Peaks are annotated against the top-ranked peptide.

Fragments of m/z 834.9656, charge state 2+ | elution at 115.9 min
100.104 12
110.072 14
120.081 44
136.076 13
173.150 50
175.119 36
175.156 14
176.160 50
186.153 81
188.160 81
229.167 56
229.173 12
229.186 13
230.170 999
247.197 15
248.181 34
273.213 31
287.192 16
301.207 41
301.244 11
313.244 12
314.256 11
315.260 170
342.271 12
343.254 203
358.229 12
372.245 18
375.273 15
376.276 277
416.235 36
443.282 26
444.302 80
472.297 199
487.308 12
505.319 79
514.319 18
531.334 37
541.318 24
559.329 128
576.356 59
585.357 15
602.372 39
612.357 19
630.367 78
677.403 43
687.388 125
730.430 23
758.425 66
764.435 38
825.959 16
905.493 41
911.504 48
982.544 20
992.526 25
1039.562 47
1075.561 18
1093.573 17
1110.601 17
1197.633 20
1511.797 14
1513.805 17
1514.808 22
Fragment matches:
* 376.276 = y1 +K(tmt)
* 505.319 = y2 +E
* 576.356 = y3 +A
* 677.403 = y4 +T
* 764.435 = y5 +S
* 911.504 = y6 +F
* 982.544 = y7 +A
* 1039.562 = y8 +G
* 1110.601 = y9 +A
* 1197.633 = y10 +S
* 343.254 = b1 +(tmt)-L
* 472.297 = b2 +E
* 559.329 = b3 +S
* 630.367 = b4 +A
* 687.388 = b5 +G
* 758.425 = b6 +A
* 905.493 = b7 +F
* 992.526 = b8 +S
* 1093.573 = b9 +T
* 487.308 = y2-H2O
* 541.318 = b3-H2O
* 612.357 = b4-H2O
* 1075.561 = b9-H2O
* 315.260 = a1
* 444.302 = a2
* 531.334 = a3
* 602.372 = a4
* 730.430 = a6
* 825.959 = prec-H2O++
* 120.081 = Imm-F
* 230.170 = tag ion
Candidate: (tmt)-LESAGAFSTAEK(tmt) 0.99
Mods: a TMT 6/10/11-plex tag on the N-terminus and a TMT 6/10/11-plex tag on K12
Formula: C68[13C]8H123N15[15N]2O24
Precursor mass error: +1.8 ppm
Matched intensity: 79%

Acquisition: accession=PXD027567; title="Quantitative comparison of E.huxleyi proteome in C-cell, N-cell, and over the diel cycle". The material is from Emiliania huxleyi. The proteins were cleaved with trypsin. Data were collected with HCD fragmentation on Q Exactive HF.